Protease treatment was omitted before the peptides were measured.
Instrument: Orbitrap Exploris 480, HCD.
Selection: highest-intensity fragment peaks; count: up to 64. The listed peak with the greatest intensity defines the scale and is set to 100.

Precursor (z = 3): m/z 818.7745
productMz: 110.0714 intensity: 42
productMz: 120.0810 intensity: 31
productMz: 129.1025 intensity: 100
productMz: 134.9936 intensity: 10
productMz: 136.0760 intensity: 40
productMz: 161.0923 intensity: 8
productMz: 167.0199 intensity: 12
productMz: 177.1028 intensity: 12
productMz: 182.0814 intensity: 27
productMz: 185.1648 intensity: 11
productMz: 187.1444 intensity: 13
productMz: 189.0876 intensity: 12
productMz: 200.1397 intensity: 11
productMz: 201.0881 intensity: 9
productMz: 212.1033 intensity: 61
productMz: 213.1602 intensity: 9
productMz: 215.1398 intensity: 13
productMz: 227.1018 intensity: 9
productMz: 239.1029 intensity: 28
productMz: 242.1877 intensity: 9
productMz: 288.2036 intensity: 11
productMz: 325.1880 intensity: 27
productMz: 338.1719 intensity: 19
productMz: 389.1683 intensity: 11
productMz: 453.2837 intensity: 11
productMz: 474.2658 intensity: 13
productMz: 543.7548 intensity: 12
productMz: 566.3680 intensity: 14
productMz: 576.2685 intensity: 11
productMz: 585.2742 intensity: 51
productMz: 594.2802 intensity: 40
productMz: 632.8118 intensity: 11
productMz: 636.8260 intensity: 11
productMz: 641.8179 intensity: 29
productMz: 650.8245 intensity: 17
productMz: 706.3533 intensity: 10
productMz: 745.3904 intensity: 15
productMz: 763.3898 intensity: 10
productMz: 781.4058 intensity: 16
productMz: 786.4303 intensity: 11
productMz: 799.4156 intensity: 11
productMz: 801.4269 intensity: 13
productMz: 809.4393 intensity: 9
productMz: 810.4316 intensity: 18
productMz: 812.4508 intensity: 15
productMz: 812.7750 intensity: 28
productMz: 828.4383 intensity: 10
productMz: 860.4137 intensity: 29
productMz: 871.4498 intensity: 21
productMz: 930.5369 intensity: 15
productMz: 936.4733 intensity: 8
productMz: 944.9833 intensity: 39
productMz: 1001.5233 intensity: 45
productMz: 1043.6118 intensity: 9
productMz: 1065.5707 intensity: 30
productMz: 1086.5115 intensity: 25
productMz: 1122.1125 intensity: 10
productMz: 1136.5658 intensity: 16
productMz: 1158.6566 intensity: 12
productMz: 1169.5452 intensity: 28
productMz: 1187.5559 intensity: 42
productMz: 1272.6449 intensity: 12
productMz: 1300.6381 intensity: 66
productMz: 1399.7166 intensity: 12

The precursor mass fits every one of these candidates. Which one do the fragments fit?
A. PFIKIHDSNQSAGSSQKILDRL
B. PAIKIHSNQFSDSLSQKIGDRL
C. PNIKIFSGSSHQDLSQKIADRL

PNIKIFSGSSHQDLSQKIADRL, listed as C. How many b and y ions does each candidate match? 1 for A, 1 for B and 15 for C.

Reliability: 99%
Peak labels:
- Imm-H, 110.0714
- Imm-F, 120.0810
- b2, 212.1033
- y2, 288.2036
- b3, 325.1880
- b4, 453.2837
- y4, 474.2658
- b5, 566.3680
- b13(2+), 706.3533
- y21(3+), 786.4303
- y14(2+), 799.4156
- p-H2O(3+), 812.7750
- y16(2+), 871.4498
- y8, 930.5369
- y17-NH3(2+), 936.4733
- y17(2+), 944.9833
- y18(2+), 1001.5233
- y19(2+), 1065.5707
- y20(2+), 1122.1125
- y10, 1158.6566
Apparently also in the isolation window: TSEALSRDPETLVGY, charge 2, m/z 819.40; its peaks: y1 182.0814, b2 189.0876, y2 239.1029, y3 338.1719, b4 389.1683, b7 745.3904, b8 860.4137, b10 1086.5115, y10 1136.5658, b11 1187.5559, b12 1300.6381, b13 1399.7166